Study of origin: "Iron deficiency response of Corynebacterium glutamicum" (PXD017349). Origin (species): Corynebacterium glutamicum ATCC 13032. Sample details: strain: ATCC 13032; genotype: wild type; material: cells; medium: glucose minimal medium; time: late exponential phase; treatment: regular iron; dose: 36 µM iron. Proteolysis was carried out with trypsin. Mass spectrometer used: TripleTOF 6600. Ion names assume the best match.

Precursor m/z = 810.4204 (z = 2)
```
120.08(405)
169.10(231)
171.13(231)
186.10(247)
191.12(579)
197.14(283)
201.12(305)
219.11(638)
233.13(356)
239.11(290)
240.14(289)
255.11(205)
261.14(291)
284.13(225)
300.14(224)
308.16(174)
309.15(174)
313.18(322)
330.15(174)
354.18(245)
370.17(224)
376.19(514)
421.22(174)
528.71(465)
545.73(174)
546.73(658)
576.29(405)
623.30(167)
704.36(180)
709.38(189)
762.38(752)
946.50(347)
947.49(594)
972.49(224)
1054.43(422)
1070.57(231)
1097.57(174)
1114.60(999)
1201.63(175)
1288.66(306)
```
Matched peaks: y3 +SNR = 376.19, y7 = 762.38, y9 +AL = 946.50, y11 +PA = 1114.60, y12 +S = 1201.63, y13 +S = 1288.66, b2 +AF = 219.11, y11-NH3 = 1097.57, a2 = 191.12, internal PAA = 240.14, imm. F = 120.08
Best hit: AFLSSPAALGETVSNR
Confidence: good
Alternative assignments: none close
Modifications: none
Monoisotopic mass: 1618.8315 Da
Precursor mass error: -3.2 ppm
Backbone bonds with an ion: 7 of 15
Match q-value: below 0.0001
Species: Corynebacterium glutamicum
Observed mass: 1618.826 Da